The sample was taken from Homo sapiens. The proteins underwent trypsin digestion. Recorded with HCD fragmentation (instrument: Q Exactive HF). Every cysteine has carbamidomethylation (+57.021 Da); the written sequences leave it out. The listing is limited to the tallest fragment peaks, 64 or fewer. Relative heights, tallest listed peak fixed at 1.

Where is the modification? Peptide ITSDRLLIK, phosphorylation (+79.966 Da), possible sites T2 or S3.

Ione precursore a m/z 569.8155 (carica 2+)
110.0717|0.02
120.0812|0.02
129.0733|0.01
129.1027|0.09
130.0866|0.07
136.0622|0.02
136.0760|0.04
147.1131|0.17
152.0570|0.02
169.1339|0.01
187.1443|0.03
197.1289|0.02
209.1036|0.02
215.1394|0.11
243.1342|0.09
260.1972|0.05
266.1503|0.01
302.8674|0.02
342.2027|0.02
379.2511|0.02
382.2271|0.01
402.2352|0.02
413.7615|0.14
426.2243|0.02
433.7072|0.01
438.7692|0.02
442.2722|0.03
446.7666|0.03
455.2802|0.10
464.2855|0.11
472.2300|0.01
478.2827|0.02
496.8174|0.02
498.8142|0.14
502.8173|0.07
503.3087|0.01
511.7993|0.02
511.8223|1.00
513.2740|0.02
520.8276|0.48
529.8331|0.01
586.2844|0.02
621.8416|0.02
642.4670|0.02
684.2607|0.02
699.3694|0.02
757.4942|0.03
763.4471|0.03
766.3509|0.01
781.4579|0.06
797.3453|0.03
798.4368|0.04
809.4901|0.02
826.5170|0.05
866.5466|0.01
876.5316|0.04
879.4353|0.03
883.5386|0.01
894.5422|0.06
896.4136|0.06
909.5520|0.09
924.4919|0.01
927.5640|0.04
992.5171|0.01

The site is S3, that is, ITS[+79.9663]DRLLIK. Fits S3, not T2: b2 at 215.1394 and y7 at 924.4919.

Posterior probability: 99%
Annotation:
- y1, 147.1131
- y2, 260.1972
- y5, 642.4670
- y6, 757.4942
- y6^2+, 379.2511
- y7, 924.4919
- y8^2+, 513.2740
- b2, 215.1394
- b6, 766.3509
- b7, 879.4353
- b8, 992.5171
- y1-H2O, 129.1027
- y1-NH3, 130.0866
- y7-H3PO4, 826.5170
- y7-H3PO4^2+, 413.7615
- y8-H3PO4, 927.5640
- y8-H3PO4^2+, 464.2855
- b2-H2O, 197.1289
- b7-H3PO4, 781.4579
- b8-H3PO4, 894.5422
- a2, 187.1443
- precursor-H3PO4^2+, 520.8276